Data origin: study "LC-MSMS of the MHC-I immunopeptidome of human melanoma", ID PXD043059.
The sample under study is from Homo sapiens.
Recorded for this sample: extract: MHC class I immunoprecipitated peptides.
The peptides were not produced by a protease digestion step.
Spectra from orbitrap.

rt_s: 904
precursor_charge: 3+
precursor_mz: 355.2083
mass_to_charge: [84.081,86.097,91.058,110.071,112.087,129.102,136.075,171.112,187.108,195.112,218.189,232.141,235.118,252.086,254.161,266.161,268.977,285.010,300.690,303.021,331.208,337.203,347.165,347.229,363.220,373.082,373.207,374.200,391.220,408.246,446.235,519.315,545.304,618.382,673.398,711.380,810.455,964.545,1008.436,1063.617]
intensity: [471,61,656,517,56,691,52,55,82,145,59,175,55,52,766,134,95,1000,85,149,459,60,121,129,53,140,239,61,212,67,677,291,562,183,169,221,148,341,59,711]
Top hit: RPHKVDGRV - 99%
Formula: C45H78N18O12 | Monoisotopic mass: 1062.6047 Da | Precursor mass error: -1.5 ppm | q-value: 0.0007 | Measured neutral mass: 1062.603 Da
Fragment ions:
m/z 254.161: b2
m/z 1063.617: p
m/z 446.235: y4
m/z 545.304: y5
m/z 110.071: imm(H)
m/z 84.081: imm(K-NH3)
m/z 331.208: y3
m/z 519.315: b4
m/z 373.207: b3-H2O
m/z 391.220: b3
m/z 618.382: b5
m/z 673.398: y6
m/z 810.455: y7
m/z 266.161: int(HK)
m/z 300.690: b5-H2O 2+
m/z 187.108: b3-H2O 2+
m/z 337.203: y6 2+
m/z 112.087: imm(R-NH3)
m/z 235.118: int(PH)